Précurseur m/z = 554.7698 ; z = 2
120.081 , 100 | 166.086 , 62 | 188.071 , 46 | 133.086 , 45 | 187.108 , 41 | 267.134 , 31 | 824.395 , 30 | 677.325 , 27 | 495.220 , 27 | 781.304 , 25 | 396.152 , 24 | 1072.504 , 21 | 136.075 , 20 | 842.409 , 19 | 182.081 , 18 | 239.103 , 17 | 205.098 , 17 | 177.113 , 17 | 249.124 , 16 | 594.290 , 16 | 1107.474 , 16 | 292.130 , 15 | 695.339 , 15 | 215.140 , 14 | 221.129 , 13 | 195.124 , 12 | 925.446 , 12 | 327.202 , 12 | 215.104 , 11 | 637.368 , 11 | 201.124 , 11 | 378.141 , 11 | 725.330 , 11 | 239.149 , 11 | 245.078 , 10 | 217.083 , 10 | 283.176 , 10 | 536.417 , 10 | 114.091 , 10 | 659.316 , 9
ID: EEHVVTFTF
Assignment confidence: almost certain
PTMs: none | Precursor error: +1.2 ppm | Source protein: E3 ubiquitin-protein ligase UBR2 (UBR2, Q8IWV8) | Position in protein: 944-952
Matched peaks: 166.086 [y1], 267.134 [y2], 396.152 [b3], 495.220 [b4], 594.290 [b5], 695.339 [b6], 842.409 [b7], 249.124 [y2-H2O], 378.141 [b3-H2O], 677.325 [b6-H2O], 824.395 [b7-H2O], 925.446 [b8-H2O], 201.124 [internal VT], 120.081 [immonium F]

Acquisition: The sample comes from Homo sapiens. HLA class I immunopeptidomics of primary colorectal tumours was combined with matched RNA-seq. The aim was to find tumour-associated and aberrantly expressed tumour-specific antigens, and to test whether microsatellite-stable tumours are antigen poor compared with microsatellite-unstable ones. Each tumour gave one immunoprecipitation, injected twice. A protease was not used on the sample before the peptides were measured. Acquired on Orbitrap Ascend.